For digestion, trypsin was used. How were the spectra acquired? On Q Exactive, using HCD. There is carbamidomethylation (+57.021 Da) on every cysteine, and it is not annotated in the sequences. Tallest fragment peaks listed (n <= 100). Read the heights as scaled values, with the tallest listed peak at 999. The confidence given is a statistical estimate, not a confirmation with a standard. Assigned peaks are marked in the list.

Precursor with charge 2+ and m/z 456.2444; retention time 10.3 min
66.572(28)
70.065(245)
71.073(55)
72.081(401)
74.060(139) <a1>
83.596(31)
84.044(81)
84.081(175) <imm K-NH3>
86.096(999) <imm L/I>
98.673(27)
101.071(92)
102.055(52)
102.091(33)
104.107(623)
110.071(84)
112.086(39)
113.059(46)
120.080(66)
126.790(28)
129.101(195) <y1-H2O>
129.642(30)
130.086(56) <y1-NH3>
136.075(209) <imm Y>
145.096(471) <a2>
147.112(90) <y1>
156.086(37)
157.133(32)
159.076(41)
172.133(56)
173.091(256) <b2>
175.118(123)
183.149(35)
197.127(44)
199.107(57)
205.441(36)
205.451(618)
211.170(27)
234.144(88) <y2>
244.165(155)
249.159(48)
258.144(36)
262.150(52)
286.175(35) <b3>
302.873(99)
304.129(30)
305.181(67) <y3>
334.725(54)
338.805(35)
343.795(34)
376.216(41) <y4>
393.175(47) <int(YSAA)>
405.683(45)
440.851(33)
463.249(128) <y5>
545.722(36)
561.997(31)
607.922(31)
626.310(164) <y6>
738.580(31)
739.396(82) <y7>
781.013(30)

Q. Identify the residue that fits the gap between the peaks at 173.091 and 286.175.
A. It works out to 113.084, which fits leucine or isoleucine (L/I) (residue mass 113.084).

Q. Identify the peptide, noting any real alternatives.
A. TALYSAASK
Match confidence: 99%

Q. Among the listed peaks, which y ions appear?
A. y1, y2, y3, y4, y5, y6 and y7.

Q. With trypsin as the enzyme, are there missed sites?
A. Missed cleavages: none.

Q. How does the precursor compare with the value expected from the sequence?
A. The calculated m/z comes out at 456.2453, for an error of -1.9 ppm.